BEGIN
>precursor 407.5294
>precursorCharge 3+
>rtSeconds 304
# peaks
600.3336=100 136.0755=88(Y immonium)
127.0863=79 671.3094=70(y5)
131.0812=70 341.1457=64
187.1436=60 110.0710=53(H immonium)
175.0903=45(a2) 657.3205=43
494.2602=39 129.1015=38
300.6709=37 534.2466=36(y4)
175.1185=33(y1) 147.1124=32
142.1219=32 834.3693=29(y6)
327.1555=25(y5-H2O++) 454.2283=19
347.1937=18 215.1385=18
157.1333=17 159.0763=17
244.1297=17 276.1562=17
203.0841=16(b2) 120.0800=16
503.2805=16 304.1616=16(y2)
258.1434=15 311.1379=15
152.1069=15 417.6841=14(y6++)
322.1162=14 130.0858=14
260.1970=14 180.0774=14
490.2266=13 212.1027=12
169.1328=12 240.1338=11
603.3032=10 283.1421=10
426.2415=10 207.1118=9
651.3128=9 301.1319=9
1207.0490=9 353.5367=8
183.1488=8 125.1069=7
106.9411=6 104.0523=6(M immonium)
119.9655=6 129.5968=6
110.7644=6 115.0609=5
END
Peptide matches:
* AMALYHTEER, 99%
Modified residues: none
Calculated monoisotopic mass: 1219.5656 Da
Precursor error: +0.7 ppm
Matched intensity: 30%
Backbone bonds with an ion: 6 of 9
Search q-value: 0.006
Observed mass: 1219.566 Da
Residues whose order the peaks leave open: A1-M2, A3-L4, T7-E8

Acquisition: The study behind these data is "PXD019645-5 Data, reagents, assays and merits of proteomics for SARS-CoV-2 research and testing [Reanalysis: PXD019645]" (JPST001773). The digesting enzyme was trypsin. Acquisition was done on Orbitrap Fusion Lumos.